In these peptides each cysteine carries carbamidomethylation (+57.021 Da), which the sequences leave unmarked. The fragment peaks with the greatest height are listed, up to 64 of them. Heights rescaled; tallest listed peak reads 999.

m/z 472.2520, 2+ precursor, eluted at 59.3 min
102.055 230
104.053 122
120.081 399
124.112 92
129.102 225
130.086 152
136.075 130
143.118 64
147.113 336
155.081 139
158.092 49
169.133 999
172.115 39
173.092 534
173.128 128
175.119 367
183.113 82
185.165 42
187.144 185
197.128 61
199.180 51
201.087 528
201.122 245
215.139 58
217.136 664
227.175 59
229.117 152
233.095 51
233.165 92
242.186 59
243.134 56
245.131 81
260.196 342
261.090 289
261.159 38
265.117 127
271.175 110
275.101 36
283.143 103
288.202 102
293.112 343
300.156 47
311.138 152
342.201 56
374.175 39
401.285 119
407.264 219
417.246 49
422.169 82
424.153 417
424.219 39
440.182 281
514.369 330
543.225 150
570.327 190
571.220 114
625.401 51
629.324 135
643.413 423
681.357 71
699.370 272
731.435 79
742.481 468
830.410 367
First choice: IMEYFIK
Confidence: almost certain, 99%
Mods: none | Calculated monoisotopic mass: 942.4885 Da | Precursor mass error: +1.0 ppm | Share of listed intensity explained: 40%
Marked peaks: 102.055: E immonium | 104.053: M immonium | 120.081: F immonium | 129.102: y1-18 | 130.086: y1-17 | 136.075: Y immonium | 147.113: y1 | 217.136: a2 | 242.186: y2-18 | 245.131: b2 | 260.196: y2 | 374.175: b3 | 407.264: y3 | 422.169: int EYF-18 | 424.153: int MEY | 440.182: int EYF | 570.327: y4 | 571.220: int MEYF | 681.357: y5-18 | 699.370: y5 | 830.410: y6

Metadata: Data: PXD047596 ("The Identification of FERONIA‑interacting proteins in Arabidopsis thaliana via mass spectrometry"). The specimen is from Arabidopsis thaliana. Digest: trypsin. Mass spectrometer: Q Exactive HF-X. Fragmentation method: HCD.